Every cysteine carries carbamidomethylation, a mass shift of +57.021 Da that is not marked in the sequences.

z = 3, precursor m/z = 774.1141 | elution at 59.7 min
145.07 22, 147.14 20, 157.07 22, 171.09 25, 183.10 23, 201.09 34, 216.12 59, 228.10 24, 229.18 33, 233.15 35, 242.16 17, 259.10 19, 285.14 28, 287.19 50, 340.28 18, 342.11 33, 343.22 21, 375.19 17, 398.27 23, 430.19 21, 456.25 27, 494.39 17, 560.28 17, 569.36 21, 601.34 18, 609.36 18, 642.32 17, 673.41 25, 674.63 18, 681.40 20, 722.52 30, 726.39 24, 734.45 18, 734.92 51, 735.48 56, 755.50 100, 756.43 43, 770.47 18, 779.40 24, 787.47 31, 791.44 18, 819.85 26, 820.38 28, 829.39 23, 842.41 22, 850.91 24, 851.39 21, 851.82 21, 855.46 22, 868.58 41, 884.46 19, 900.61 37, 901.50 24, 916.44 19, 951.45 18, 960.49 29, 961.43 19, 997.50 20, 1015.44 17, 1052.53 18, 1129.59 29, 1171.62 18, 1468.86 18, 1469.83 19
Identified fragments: y1 at 147.14, a2 at 201.09, y4 2+ at 216.12, b2 at 229.18, b3 at 342.11, y4 at 430.19, b4 at 456.25, b5 at 569.36, b6-NH3 at 609.36, b7-NH3 at 722.52, y13 2+ at 734.92, y7 at 755.50, y7 13C at 756.43, y14 2+ at 791.44, y8 at 868.58, y9-H2O at 997.50, y10 at 1129.59, y13 at 1468.86, y13 13C at 1469.83
Assignment: DLLNLGIIPLENM[Oxidation]LPEVALVK
Est. probability: 0.99
Other candidates: n/a
PTMs: oxidation on M13
Intensity explained: 38%
Backbone bonds with an ion: 11 of 20
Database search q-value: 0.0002
From protein: Glutamyl-tRNA(Gln) amidotransferase subunit D (gatD, A9A139)
Protein positions: 381-401
Protein's organism: Nitrosopumilus maritimus

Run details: Sample species: Nitrosopumilus maritimus SCM1. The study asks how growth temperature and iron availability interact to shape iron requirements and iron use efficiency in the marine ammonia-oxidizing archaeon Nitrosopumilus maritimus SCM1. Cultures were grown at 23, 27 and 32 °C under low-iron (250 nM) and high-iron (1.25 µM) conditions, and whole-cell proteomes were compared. The sample: strain: SCM1; material: whole cells; medium: trace metal clean medium with 1 mM ammonia. Digest: trypsin. MS used: Orbitrap Fusion. Fragments were measured at unit resolution, so match them within 0.5 m/z.